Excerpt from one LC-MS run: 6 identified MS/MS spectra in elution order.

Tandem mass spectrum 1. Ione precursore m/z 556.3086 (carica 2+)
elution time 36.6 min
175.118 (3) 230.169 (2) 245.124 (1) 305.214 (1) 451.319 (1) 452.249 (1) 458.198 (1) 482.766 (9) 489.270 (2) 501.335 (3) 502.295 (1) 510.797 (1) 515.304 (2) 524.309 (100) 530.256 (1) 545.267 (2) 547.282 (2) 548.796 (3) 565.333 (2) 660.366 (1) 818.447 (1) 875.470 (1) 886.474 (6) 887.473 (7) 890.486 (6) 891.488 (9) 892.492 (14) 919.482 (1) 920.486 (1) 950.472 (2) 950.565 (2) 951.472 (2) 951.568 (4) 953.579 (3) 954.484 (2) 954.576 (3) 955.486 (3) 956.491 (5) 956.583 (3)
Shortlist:
* (+304.21)-M(+15.99)LPSTSR - 90%
Protein: 26S proteasome non-ATPase regulatory subunit 3 (PSMD3, O43242)
Location: 100-106
Neutral mass: 1110.603 Da
Assigned peaks:
m/z 175.118: y1
m/z 245.124: y2-NH3
m/z 305.214: intact tag
m/z 452.249: b1
m/z 501.335: b2-CH4SO
m/z 524.309: prec-CH4SO 2+
m/z 530.256: y5-NH3
m/z 547.282: y5
m/z 565.333: b2
m/z 660.366: y6
m/z 919.482: b6-H2O
m/z 920.486: b6-H2O isotope

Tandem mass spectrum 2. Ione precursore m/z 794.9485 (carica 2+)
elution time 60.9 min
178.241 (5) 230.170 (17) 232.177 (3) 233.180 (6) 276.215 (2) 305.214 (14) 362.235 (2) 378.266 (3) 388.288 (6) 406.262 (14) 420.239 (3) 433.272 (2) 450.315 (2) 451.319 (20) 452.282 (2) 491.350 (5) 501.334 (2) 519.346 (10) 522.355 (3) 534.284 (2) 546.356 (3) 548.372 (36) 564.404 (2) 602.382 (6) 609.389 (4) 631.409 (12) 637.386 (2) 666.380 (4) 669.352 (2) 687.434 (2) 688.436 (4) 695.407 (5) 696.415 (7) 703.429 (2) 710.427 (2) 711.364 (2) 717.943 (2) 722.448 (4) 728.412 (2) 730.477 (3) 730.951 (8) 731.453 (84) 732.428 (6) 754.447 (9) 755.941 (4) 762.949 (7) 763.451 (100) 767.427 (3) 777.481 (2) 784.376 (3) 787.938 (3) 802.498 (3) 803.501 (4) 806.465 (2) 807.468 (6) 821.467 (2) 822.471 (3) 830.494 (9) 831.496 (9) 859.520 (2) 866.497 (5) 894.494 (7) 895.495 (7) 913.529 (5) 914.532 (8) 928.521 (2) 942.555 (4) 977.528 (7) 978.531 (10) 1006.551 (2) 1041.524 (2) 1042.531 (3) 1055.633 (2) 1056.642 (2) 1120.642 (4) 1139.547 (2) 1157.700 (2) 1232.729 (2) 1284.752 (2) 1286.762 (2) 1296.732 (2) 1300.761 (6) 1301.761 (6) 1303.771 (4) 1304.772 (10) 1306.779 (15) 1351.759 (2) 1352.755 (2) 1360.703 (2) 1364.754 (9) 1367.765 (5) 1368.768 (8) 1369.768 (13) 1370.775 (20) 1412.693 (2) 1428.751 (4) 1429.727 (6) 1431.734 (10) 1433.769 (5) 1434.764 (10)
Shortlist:
* (+304.21)-TLM(+15.99)EVM(+15.99)PK(+304.21) - 99%
Protein: Cytoplasmic FMR1-interacting protein 1 (CYFIP1, Q7L576)
Location: 951-958
Neutral mass: 1587.882 Da
Assigned peaks:
m/z 305.214: intact tag
m/z 378.266: a1
m/z 406.262: b1
m/z 451.319: y1
m/z 491.350: a2
m/z 501.334: b2-H2O
m/z 519.346: b2
m/z 548.372: y2
m/z 602.382: b3-CH4SO
m/z 631.409: y3-CH4SO
m/z 666.380: b3
m/z 695.407: y3
m/z 730.477: y4-CH4SO
m/z 762.949: prec-CH4SO 2+
m/z 830.494: b5-CH4SO
m/z 859.520: y5-CH4SO
m/z 866.497: a5
m/z 894.494: b5
m/z 895.495: b5 isotope
m/z 977.528: b6-CH4SO
m/z 1006.551: y6-CH4SO
m/z 1041.524: b6

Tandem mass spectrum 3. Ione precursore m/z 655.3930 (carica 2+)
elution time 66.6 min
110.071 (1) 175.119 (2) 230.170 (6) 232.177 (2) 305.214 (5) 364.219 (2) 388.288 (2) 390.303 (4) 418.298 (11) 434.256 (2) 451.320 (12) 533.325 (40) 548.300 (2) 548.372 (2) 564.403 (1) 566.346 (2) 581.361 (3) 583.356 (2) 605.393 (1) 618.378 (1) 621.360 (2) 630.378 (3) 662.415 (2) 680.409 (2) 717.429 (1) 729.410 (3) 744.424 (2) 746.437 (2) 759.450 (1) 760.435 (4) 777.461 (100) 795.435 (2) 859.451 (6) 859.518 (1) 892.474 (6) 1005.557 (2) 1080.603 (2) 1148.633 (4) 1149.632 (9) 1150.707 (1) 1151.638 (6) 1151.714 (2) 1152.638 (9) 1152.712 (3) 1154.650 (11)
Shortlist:
* (+304.21)-LDPPPPITR - 98%
Protein: Uncharacterized protein C1orf226 (C1orf226, A1L170)
Location: 116-124
Neutral mass: 1308.771 Da
Assigned peaks:
m/z 175.119: y1
m/z 305.214: intact tag
m/z 390.303: a1
m/z 418.298: b1
m/z 533.325: b2
m/z 583.356: y5
m/z 630.378: b3
m/z 680.409: y6
m/z 759.450: y7-H2O
m/z 760.435: y7-NH3
m/z 777.461: y7

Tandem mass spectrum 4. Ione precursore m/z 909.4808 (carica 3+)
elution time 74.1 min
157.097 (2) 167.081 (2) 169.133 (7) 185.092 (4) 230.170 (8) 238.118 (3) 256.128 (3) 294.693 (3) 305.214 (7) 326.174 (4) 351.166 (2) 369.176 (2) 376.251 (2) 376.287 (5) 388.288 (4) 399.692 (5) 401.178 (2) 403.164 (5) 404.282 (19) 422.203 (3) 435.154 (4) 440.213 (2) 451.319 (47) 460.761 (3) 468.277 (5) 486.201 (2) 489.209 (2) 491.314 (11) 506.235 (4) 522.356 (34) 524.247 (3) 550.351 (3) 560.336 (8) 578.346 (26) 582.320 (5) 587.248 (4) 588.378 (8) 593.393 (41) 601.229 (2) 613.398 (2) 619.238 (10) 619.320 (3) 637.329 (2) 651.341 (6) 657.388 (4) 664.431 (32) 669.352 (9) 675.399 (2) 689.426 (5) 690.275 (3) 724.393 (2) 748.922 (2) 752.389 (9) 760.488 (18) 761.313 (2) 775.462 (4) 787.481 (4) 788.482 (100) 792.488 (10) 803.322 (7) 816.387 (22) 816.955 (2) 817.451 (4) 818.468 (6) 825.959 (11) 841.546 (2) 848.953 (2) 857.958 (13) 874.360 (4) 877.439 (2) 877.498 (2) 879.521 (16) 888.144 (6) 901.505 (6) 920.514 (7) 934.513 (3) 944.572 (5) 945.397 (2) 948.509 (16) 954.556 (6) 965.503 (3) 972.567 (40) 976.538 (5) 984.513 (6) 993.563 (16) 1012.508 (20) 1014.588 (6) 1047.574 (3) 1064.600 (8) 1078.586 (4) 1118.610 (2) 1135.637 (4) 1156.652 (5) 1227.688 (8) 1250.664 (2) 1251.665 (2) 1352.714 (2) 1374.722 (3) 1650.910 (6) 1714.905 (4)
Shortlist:
* (+304.21)-YNSM(+15.99)PVPGPNGTILM(+15.99)ETHK(+304.21) - 90%
Protein: High affinity copper uptake protein 1 (SLC31A1, O15431)
Location: 103-121
Neutral mass: 2725.421 Da
Assigned peaks:
m/z 294.693: y2 2+
m/z 305.214: intact tag
m/z 451.319: y1
m/z 468.277: b1
m/z 582.320: b2
m/z 588.378: y2
m/z 651.341: b3-H2O
m/z 669.352: b3
m/z 689.426: y3
m/z 752.389: b4-CH4SO
m/z 816.387: b4
m/z 818.468: y4
m/z 825.959: y13-CH4SO 2+
m/z 848.953: y13-H2O 2+
m/z 857.958: y13 2+
m/z 888.144: prec-CH4SO 3+
m/z 901.505: y5-CH4SO
m/z 948.509: b6-CH4SO
m/z 965.503: y5
m/z 984.513: a6
m/z 1012.508: b6
m/z 1014.588: y6-CH4SO
m/z 1078.586: y6
m/z 1650.910: y13-CH4SO
m/z 1714.905: y13
Further peaks fit a co-eluting peptide: (+304.21)-VSSPLPSPSAM(+15.99)TDAANSQAAAK(+304.21) [z=3] - b2 491.314, y2 522.356, b3 578.346, y3 593.393, y4 664.431, b4 675.399, b5 788.482, y5 792.488, y6 879.521, b7 972.567, y7 993.563, y8 1064.600, y9 1135.637, b9 1156.652, b10 1227.688, y10 1250.664, b11 1374.722

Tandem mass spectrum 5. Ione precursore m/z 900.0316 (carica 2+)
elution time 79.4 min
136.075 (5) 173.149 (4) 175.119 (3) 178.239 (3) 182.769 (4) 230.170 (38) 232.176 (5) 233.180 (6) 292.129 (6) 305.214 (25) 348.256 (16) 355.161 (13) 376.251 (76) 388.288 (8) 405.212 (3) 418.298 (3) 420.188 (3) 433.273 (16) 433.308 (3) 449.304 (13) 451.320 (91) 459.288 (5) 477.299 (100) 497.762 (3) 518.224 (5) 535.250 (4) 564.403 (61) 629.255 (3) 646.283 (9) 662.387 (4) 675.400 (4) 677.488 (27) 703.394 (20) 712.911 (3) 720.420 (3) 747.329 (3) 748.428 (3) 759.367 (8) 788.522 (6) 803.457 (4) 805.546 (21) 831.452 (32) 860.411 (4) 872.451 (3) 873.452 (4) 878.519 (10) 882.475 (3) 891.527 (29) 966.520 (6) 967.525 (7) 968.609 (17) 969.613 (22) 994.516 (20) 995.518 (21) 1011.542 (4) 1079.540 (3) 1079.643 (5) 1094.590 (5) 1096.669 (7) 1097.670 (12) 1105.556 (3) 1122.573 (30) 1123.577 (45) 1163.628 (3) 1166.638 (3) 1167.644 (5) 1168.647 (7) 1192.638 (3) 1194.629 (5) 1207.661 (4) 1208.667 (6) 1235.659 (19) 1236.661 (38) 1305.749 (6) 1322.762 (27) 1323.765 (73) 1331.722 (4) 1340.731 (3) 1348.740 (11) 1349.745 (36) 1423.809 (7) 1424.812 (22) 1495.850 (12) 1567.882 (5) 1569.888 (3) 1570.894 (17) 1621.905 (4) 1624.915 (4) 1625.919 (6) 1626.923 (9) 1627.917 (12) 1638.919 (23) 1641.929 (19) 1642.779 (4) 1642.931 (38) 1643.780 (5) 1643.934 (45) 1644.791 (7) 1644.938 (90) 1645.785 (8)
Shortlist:
* (+304.21)-ATPEQYQILK(+304.21) - 99%
Protein: Farnesyl pyrophosphate synthase (FDPS, P14324)
Location: 344-353
Neutral mass: 1798.049 Da
Assigned peaks:
m/z 136.075: immonium Y
m/z 292.129: internal QY
m/z 305.214: intact tag
m/z 348.256: a1
m/z 355.161: internal PEQ
m/z 376.251: b1
m/z 405.212: internal YQI
m/z 420.188: internal QYQ
m/z 433.308: y1-H2O
m/z 449.304: a2
m/z 451.320: y1
m/z 459.288: b2-H2O
m/z 477.299: b2
m/z 518.224: internal PEQY
m/z 564.403: y2
m/z 646.283: internal PEQYQ
m/z 675.400: a4
m/z 677.488: y3
m/z 703.394: b4
m/z 759.367: internal PEQYQI
m/z 788.522: y4-NH3
m/z 803.457: a5
m/z 805.546: y4
m/z 831.452: b5
m/z 966.520: a6
m/z 967.525: a6 isotope
m/z 968.609: y5
m/z 994.516: b6
m/z 995.518: b6 isotope
m/z 1079.643: y6-NH3
m/z 1096.669: y6
m/z 1105.556: b7-NH3
m/z 1122.573: b7
m/z 1207.661: a8
m/z 1235.659: b8
m/z 1322.762: y8
m/z 1331.722: b9-NH3
m/z 1348.740: b9
m/z 1423.809: y9

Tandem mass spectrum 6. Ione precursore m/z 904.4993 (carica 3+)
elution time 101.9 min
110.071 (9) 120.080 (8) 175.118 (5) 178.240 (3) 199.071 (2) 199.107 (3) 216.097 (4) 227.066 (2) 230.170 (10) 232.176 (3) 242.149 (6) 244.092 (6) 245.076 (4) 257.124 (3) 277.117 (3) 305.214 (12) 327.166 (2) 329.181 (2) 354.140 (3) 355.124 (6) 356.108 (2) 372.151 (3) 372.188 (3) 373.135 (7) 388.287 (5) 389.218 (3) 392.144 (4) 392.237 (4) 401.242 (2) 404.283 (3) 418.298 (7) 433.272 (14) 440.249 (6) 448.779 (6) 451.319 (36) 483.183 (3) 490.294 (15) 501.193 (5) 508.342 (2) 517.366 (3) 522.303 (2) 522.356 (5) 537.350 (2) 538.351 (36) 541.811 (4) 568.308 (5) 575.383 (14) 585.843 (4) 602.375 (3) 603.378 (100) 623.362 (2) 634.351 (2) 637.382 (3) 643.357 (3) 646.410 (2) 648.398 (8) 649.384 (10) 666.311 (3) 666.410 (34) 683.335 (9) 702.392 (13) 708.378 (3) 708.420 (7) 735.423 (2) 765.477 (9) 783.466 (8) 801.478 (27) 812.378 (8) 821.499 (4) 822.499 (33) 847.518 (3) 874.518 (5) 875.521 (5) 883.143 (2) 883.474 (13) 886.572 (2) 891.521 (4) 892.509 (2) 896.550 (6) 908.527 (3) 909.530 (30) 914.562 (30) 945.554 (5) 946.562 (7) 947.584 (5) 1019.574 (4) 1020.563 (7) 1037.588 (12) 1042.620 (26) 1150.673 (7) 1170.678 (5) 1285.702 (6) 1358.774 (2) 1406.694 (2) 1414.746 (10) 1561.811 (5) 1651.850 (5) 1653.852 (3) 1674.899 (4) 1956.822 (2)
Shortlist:
* (+304.21)-QGLPTLQQDEFLQSGVQSK(+304.21) - 99%
Protein: Aftiphilin (AFTPH, Q6ULP2)
Location: 315-333
Neutral mass: 2710.476 Da
Assigned peaks:
m/z 120.080: immonium F
m/z 199.107: internal PT
m/z 216.097: internal QS
m/z 227.066: internal DE-H2O
m/z 242.149: internal LQ
m/z 244.092: internal QD
m/z 245.076: internal DE
m/z 257.124: internal QQ
m/z 277.117: internal EF
m/z 305.214: intact tag
m/z 329.181: internal LQS
m/z 355.124: internal QDE-H2O
m/z 372.151: internal QQD
m/z 372.188: internal QSGV
m/z 373.135: internal QDE
m/z 389.218: internal FLQ
m/z 392.144: internal DEF
m/z 433.272: b1
m/z 440.249: internal PTLQ
m/z 451.319: y1
m/z 490.294: b2
m/z 501.193: internal QQDE
m/z 538.351: y2
m/z 568.308: internal PTLQQ
m/z 575.383: a3
m/z 603.378: b3
m/z 648.398: y3-H2O
m/z 666.410: y3
m/z 683.335: internal PTLQQD
m/z 765.477: y4
m/z 783.466: b5-H2O
m/z 801.478: b5
m/z 822.499: y5
m/z 886.572: a6
m/z 891.521: y6-H2O
m/z 892.509: y6-NH3
m/z 896.550: b6-H2O
m/z 909.530: y6
m/z 914.562: b6
m/z 1019.574: y7-H2O
m/z 1020.563: y7-NH3
m/z 1037.588: y7
m/z 1042.620: b7
m/z 1150.673: y8
m/z 1170.678: b8
m/z 1285.702: b9
m/z 1414.746: b10
m/z 1561.811: b11
m/z 1651.850: y12-H2O
m/z 1674.899: b12

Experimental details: Origin (species): Homo sapiens. The sample: strain: GSC456; material: glioblastoma stem cells; health: glioblastoma; fraction: 04. Proteins were proteolysed with trypsin. Instrument: Orbitrap Fusion Lumos (fragmentation by HCD).